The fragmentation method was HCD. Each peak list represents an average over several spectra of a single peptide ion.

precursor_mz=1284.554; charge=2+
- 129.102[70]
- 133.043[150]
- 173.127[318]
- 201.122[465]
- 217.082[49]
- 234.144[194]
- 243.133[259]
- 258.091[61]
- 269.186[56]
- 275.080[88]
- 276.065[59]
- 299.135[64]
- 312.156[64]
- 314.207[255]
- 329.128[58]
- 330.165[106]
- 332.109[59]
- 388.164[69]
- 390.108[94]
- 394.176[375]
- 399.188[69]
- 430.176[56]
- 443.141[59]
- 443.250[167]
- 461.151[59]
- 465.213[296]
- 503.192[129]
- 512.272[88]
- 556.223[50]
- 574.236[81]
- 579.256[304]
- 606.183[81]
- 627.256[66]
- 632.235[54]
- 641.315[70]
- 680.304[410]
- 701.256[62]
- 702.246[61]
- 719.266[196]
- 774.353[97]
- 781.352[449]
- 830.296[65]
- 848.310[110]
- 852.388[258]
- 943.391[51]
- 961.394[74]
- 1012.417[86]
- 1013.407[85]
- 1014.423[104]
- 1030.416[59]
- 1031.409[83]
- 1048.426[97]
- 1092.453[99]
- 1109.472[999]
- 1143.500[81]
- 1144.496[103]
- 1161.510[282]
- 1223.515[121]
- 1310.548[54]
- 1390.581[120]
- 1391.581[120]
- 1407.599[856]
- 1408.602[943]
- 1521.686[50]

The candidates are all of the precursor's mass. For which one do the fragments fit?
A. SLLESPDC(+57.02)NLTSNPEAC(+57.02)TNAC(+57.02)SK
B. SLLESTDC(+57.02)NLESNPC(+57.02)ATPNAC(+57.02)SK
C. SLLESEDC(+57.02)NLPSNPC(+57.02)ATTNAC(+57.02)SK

C (SLLESEDC(+57.02)NLPSNPC(+57.02)ATTNAC(+57.02)SK). Matched b and y ions by option: 8 for A, 7 for B and 18 for C.

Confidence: 99%
Labelled peaks:
m/z 234.144: y2
m/z 394.176: y3
m/z 465.213: y4
m/z 579.256: y5
m/z 680.304: y6
m/z 781.352: y7
m/z 852.388: y8
m/z 1012.417: y9
m/z 1109.472: y10
m/z 1223.515: y11
m/z 1310.548: y12
m/z 1407.599: y13
m/z 201.122: b2
m/z 314.207: b3
m/z 443.250: b4
m/z 774.353: b7
m/z 1048.426: b9
m/z 1161.510: b10
m/z 129.102: y1-18
m/z 1092.453: y10-17
m/z 1390.581: y13-17
m/z 512.272: b5-18
m/z 641.315: b6-18
m/z 1030.416: b9-18
m/z 1143.500: b10-18
m/z 173.127: a2
m/z 217.082: internal ES
m/z 243.133: internal LE
m/z 258.091: internal PC(+57.02)
m/z 275.080: internal C(+57.02)N
m/z 276.065: internal DC(+57.02)
m/z 299.135: internal PSN
m/z 312.156: internal LES-18
m/z 329.128: internal PC(+57.02)A
m/z 330.165: internal LES
m/z 332.109: internal SED
m/z 388.164: internal C(+57.02)NL
m/z 390.108: internal DC(+57.02)N
m/z 430.176: internal PC(+57.02)AT
m/z 461.151: internal ESED
m/z 503.192: internal DC(+57.02)NL
m/z 556.223: internal PSNPC(+57.02)
m/z 627.256: internal PSNPC(+57.02)A
m/z 133.043: imm C(cam)
m/z 1013.407: y9 iso1
m/z 1014.423: y9 iso2
m/z 1144.496: b10-18 iso1
m/z 1391.581: y13-17 iso1
m/z 1408.602: y13 iso1